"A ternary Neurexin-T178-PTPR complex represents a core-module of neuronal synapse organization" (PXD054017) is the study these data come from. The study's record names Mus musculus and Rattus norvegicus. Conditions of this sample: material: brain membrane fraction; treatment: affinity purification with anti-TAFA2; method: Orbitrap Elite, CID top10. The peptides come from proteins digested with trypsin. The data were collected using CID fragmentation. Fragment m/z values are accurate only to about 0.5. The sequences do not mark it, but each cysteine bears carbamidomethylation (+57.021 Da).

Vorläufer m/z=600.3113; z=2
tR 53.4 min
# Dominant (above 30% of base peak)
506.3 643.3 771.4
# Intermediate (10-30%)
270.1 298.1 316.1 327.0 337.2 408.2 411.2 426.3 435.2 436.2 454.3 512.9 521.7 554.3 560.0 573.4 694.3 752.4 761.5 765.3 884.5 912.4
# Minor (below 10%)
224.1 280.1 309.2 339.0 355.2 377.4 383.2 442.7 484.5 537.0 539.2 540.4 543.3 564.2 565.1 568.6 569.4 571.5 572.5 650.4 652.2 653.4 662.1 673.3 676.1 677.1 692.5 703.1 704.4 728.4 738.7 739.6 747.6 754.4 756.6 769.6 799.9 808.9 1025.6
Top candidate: (+27.99)-EGTLQHAFLR (high, 85%)
Mods: formylation on the N-terminus
Molecular formula: C53H82N16O16
Error: -1.2 ppm
Bonds covered: 7 of 9
Source protein: BOS complex subunit NCLN (Ncln, Q8VCM8)
Location: 330-339
Order not shown by the fragments: G2-T3, L9-R10
What each peak is: 298.1 = b_3-H2O, 316.1 = b_3, 411.2 = b_4-H2O, 435.2 = y_3, 442.7 = y_7++, 506.3 = y_4, 521.7 = y_9++, 539.2 = b_5-H2O, 643.3 = y_5, 694.3 = b_6, 754.4 = y_6-NH3, 765.3 = b_7, 771.4 = y_6, 884.5 = y_7, 912.4 = b_8